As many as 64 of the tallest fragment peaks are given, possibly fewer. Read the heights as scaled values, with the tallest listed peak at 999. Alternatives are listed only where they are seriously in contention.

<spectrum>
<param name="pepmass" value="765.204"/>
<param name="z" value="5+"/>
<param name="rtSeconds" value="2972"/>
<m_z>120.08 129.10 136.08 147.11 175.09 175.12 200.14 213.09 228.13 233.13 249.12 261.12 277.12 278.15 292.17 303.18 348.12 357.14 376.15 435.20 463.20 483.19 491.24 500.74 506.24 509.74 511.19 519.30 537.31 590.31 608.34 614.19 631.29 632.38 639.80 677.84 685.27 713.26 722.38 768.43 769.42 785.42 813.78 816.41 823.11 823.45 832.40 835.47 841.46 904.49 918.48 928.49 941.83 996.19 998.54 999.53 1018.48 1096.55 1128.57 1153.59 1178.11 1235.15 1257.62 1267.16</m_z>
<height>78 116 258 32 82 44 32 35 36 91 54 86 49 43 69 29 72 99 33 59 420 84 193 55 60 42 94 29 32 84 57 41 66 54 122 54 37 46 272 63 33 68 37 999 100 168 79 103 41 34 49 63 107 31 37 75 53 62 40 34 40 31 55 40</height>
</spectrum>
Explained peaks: y1+ (147.11), y4+ (537.31), y5+ (608.34), y6+ (722.38), y7+ (835.47), y8+ (998.54), y11+ (1257.62), y12++ (677.84), b2+ (292.17), b4+ (519.30), b5+ (632.38), b9+ (1128.57), b20+++ (785.42), b21+++ (823.11), b25+++ (941.83), b26+++ (996.19), y1-H2O+ (129.10), y9-NH3+ (1096.55), b15-NH3++ (904.49), PGSD internal (357.14), NANY internal (463.20), imm. F (120.08), imm. Y (136.08), b21+++ iso1 (823.45), y8+ iso1 (999.53)
Best hit: YKNILPFDHSRVILQGRDSNIPGSDYINANYIK selected as M+1
Assignment confidence: likely, 75%
Runners-up: YKNILPFDHSRVILQGRDSN[+0.9840]IPGSDYINANYIK, unlikely, 10%; YKNILPFDHSRVILQ[+0.9840]GRDSNIPGSDYINANYIK, unlikely, 5%
Protein: Tyrosine-protein phosphatase non-receptor type 6 (PTPN6, P29350) | Protein's organism: Homo sapiens | Measured neutral mass: 3820.984 Da (M+1 peak)

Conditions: The sample derives from Homo sapiens. enzyme=trypsin. Acquired with HCD fragmentation.